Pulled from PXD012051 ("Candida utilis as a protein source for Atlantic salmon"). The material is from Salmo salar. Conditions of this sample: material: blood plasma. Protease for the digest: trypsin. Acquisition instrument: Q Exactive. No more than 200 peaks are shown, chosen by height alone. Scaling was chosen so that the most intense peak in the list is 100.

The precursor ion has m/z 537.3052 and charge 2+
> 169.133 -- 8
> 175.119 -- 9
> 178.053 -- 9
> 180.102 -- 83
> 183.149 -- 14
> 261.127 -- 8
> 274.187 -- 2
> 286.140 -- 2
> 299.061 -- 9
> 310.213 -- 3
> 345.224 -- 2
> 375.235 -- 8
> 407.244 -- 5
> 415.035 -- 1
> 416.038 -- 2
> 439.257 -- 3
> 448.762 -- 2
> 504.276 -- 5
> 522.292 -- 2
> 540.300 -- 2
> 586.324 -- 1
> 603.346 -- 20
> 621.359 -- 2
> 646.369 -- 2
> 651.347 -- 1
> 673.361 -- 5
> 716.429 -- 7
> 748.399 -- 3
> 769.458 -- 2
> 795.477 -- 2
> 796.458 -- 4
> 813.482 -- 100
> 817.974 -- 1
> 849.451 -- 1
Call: LM[Oxidation]PIVETVR (99%)
Mods: oxidation on M2 | Calculated monoisotopic mass: 1072.5951 Da | Error: +0.7 ppm | Share of listed intensity explained: 55% | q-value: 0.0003 | Protein match: Apolipoprotein A-I (APOA1, B5XBH3) | Measured neutral mass: 1072.596 Da
Interpreted peaks:
  175.119 y1
  261.127 b2
  274.187 y2
  310.213 int(PIV)
  375.235 y3
  407.244 y7^2+
  439.257 int(PIVE)
  504.276 y4
  540.300 int(PIVET)
  586.324 y5-NH3
  603.346 y5
  716.429 y6
  795.477 y7-H2O
  796.458 y7-NH3
  813.482 y7